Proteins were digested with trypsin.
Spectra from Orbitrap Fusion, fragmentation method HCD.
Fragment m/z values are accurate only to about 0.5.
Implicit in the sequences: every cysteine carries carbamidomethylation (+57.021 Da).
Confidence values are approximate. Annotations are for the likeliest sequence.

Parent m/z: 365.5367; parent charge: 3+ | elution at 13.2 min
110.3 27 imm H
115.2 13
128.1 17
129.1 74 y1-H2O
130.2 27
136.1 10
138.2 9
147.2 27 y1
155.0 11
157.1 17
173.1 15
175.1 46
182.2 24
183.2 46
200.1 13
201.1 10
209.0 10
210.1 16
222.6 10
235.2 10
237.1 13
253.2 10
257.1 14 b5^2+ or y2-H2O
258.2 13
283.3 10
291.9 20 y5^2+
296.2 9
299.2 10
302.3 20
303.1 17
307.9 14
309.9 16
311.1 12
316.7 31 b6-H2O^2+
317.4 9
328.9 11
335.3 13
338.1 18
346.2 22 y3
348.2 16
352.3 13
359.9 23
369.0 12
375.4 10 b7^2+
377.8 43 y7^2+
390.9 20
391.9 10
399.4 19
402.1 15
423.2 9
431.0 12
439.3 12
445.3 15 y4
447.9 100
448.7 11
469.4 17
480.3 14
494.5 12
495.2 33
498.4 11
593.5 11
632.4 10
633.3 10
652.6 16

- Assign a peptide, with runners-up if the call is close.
  1. QVLGDHVAQK	0.99